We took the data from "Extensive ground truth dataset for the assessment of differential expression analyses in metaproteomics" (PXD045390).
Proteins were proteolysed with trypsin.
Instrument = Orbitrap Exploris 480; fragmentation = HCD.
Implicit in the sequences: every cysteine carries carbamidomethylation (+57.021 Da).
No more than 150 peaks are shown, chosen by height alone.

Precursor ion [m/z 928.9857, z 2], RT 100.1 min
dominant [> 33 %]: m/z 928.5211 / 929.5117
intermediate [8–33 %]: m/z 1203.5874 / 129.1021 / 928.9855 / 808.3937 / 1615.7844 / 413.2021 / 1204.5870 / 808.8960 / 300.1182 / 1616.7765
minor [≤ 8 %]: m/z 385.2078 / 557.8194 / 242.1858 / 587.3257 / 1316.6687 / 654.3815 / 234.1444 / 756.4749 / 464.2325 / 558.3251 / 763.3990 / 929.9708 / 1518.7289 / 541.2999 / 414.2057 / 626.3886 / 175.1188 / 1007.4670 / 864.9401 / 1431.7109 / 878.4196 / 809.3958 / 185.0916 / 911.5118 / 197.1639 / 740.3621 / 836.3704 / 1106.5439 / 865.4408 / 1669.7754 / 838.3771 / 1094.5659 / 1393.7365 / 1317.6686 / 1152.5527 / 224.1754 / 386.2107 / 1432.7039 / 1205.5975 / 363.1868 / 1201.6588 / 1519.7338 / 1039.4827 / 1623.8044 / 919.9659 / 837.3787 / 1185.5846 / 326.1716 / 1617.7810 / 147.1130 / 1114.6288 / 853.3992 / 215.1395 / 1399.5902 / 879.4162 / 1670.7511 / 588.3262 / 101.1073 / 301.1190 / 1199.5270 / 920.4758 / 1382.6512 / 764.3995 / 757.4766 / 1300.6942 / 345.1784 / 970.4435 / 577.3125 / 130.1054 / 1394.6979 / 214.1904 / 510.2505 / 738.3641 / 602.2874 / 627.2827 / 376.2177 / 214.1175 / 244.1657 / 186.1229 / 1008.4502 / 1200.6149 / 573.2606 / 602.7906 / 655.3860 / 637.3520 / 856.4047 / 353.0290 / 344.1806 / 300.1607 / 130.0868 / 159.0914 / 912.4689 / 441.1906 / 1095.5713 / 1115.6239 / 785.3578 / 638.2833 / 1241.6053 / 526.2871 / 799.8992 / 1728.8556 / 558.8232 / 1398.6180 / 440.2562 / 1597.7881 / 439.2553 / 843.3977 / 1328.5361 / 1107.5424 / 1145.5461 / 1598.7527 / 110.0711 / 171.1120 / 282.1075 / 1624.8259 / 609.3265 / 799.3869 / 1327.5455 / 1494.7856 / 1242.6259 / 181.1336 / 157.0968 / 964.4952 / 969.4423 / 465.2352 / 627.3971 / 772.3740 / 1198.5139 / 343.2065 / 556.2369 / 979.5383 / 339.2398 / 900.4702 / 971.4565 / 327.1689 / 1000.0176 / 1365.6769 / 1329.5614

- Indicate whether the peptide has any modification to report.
  Modifications to report: none.

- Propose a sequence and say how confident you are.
  KIPSDIPVEDWITESK, 99%

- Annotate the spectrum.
  a1 (101.11); y1-H2O (129.10); y1-NH3 (130.09); y1-H2O isotope (130.11); y1 (147.11); int PS-CO (157.10); immonium W (159.09); int PS (185.09); a2 (214.19); int IT (215.14); b2-H2O (224.18); y2 (234.14); b2 (242.19); int PSD-H2O (282.11); int PSD (300.12); int PSD isotope (301.12); int DIP (326.17); b3 (339.24); int ITE (344.18); y3-H2O (345.18); y3 (363.19); int IPSD (413.20); int IPSD isotope (414.21); int IPVE (439.26); y4 (464.23); y4 isotope (465.24); b5 (541.30); y5 (577.31); y10++ (602.29); y10++ isotope (602.79); int PSDIPV (609.33); a6 (626.39); a6 isotope (627.40); b6-NH3 (637.35); b6 (654.38); b6 isotope (655.39); int PVEDWI (740.36); y6 (763.40); y6 isotope (764.40); y14-H2O++ (799.39); y14++ (808.39); y14++ isotope (808.90); y14++ 2nd isotope (809.40); y15++ (864.94); y15++ isotope (865.44); y7 (878.42); y7 isotope (879.42); precursor-H2O++ (919.97); precursor-H2O++ isotope (920.48); precursor++ (928.99); b9 (979.54); y8 (1007.47); b10 (1094.57); b10 isotope (1095.57); y9 (1106.54); y9 isotope (1107.54); y10-H2O (1185.58); y10 (1203.59); y10 isotope (1204.59); y10 2nd isotope (1205.60); y11 (1316.67); y11 isotope (1317.67); b12 (1393.74); y12 (1431.71); y12 isotope (1432.70); b13 (1494.79); y13 (1518.73); y13 isotope (1519.73); y14-H2O (1597.79); y14-NH3 (1598.75); y14 (1615.78); y14 isotope (1616.78); y14 2nd isotope (1617.78); b14 (1623.80); y15 (1728.86)

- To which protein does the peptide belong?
  Polysaccharide polymerisation protein (pssK, Q1MD42, Rhizobium johnstonii), residues 205 to 220; it is shared, with other genes numbering 8.

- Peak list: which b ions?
  b2, b3, b5, b6, b9, b10, b12, b13 and b14.

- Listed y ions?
  y1, y2, y3, y4, y5, y6, y7, y8, y9, y10, y11, y12, y13, y14 and y15.